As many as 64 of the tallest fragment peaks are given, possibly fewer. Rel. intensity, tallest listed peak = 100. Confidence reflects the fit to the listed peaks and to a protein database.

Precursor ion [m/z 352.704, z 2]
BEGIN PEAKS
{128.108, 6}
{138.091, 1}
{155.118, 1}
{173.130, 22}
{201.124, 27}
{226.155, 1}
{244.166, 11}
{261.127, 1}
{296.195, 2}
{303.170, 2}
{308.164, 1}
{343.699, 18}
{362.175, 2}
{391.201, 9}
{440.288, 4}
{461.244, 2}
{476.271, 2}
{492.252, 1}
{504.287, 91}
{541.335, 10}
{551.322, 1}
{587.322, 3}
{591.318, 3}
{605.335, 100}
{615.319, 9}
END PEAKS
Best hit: TVAQGTK [low]
Measured neutral mass: 703.393 Da
Peaks accounted for:
173.130 → a2
201.124 → b2
244.166 → a3
343.699 → precursor-H2O^2
504.287 → y5

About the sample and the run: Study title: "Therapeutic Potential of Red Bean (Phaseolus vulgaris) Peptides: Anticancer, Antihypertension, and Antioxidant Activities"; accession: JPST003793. The sample was obtained from Homo sapiens. Cells lysed in 0.5% SDS, acetone-precipitated, reduced (DTT), alkylated (iodoacetamide), trypsin-digested in solution; nanoLC on Acclaim PepMap C18, 30 min 5–55% acetonitrile gradient, Bruker impact II Q-TOF, CaptiveSpray ESI, CID MS/MS. Conditions of this sample: strain: Caco-2 (colon adenocarcinoma); material: cells; treatment: untreated; time: 24 h; medium: DMEM with 10% fetal bovine serum; method: nanoLC-Q-TOF shotgun proteomics. Digestion protease: trypsin.